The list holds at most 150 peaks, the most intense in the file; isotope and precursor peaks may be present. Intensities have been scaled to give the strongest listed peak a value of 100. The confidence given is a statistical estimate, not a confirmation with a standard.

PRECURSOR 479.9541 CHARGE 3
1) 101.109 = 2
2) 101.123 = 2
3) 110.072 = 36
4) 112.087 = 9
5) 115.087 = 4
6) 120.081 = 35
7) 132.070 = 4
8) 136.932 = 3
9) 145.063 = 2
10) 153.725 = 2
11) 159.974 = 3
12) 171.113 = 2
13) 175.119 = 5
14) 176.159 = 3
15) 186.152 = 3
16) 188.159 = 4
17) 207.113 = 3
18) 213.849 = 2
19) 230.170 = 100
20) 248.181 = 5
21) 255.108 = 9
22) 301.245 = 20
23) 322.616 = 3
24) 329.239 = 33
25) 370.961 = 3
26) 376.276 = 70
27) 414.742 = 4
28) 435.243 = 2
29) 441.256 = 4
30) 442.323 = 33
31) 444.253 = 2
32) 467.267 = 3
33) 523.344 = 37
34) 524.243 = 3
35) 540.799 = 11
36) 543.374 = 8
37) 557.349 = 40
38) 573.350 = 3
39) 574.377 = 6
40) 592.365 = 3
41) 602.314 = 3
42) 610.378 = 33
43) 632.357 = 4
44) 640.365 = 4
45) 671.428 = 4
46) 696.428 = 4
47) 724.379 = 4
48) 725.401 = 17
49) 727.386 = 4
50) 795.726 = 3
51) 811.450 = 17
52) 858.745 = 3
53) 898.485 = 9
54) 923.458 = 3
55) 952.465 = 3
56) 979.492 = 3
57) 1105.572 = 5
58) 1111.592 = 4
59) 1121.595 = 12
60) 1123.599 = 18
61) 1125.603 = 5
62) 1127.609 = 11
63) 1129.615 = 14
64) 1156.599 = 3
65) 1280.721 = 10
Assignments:
y1 376.276
y2 523.344
y3 610.378
y4 725.401
y5^2 441.256
b1 329.239
b2 442.323
b3 557.349
b5^2 414.742
y3-H2O 592.365
b4-NH3 696.428
b5-NH3 811.450
b6-NH3 898.485
a1 301.245
immonium R-NH3 112.087
immonium F 120.081
cleaved tag 230.170
Interpretation: [TMT6plex]-VIDRDSFK[TMT6plex]
Chance of being right: 99%
Modified residues: a TMT 6/10/11-plex tag on the N-terminus and a TMT 6/10/11-plex tag on K8 | Chemical formula: C59[13C]8H110N14[15N]2O18 | Precursor error: +0.8 ppm | Protein: cGMP-dependent protein kinase 1 (PRKG1, Q13976) | Position in protein: 315-322 | Species: Homo sapiens | Neutral mass: 1436.840 Da

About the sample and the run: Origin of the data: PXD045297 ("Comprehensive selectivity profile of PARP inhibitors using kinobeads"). Species: Homo sapiens. The sample: material: lysate mix of HEK293, K-562, HepG2 cells and placenta; method: kinobeads pull-down, TMT labelled. Digestion of the proteins employed trypsin.